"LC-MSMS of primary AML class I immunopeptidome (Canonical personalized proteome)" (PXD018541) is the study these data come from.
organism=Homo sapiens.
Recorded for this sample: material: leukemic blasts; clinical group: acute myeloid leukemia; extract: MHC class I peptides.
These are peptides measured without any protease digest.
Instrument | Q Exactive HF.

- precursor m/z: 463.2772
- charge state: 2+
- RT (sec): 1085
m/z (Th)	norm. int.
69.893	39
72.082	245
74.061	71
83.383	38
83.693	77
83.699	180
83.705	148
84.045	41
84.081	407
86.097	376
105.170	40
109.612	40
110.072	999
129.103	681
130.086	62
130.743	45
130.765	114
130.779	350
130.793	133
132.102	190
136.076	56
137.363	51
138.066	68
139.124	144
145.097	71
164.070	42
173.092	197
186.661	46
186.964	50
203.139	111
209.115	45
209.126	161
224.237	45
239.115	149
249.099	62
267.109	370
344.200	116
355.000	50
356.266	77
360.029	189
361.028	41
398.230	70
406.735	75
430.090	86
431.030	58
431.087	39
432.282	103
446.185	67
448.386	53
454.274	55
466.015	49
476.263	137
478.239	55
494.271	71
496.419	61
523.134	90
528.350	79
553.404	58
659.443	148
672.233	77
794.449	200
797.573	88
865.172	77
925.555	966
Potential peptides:
  HEKVKTAL | good
PTMs: none | Chemical formula: C41H72N12O12 | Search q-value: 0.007 | Organism: Homo sapiens | Observed mass: 924.540 Da | Order taken from the database: H1-E2, K3-V4, K5-T6
Fragment assignments:
mz,ion
132.102,y(1)
203.139,y(2)
432.282,y(4)
659.443,y(6)
267.109,b(2)
494.271,b(4)
794.449,b(7)
249.099,b(2)-18
476.263,b(4)-18
239.115,a(2)
454.274,p-18(2+)
356.266,int KVK
72.082,V immonium
74.061,T immonium
84.045,E-18 immonium
84.081,K-17 immonium
86.097,L/I immonium
110.072,H immonium